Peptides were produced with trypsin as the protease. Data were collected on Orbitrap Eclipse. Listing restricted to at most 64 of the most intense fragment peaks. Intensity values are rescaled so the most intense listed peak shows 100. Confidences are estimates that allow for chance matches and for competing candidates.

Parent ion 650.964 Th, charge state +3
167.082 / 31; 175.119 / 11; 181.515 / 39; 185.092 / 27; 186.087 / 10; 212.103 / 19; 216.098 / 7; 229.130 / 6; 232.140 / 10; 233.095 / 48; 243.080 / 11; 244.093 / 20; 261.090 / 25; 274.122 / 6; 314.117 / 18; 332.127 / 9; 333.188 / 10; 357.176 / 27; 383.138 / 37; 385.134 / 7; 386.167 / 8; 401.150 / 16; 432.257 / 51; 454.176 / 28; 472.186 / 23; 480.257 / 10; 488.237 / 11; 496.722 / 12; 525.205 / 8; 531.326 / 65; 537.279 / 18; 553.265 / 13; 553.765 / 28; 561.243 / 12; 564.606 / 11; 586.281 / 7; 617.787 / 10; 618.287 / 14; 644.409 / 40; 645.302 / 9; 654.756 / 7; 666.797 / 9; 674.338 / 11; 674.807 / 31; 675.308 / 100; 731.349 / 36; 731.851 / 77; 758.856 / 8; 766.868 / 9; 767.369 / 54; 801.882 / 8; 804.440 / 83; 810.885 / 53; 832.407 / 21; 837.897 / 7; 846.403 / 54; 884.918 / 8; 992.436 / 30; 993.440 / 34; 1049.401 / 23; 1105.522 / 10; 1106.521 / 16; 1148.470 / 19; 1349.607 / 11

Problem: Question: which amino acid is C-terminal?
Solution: Arginine (R).

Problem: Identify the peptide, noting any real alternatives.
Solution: EMASAINELC[Carbamidomethyl]GTHGFSAR (0.99)

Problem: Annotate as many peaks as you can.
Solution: 175.119 is y_1; 229.130 is y_2-NH3; 233.095 is a_2; 243.080 is b_2-H2O; 261.090 is b_2; 314.117 is b_3-H2O; 332.127 is b_3; 333.188 is y_3; 357.176 is internal INE; 401.150 is b_4-H2O; 472.186 is b_5-H2O; 480.257 is y_4; 496.722 is y_9++; 537.279 is y_5; 553.265 is y_10++; 617.787 is y_11++; 618.287 is y_11++ isotope; 674.338 is y_6; 674.807 is y_12++; 731.349 is y_13++; 766.868 is y_14++; 832.407 is y_8; 992.436 is y_9; 993.440 is y_9 isotope; 1105.522 is y_10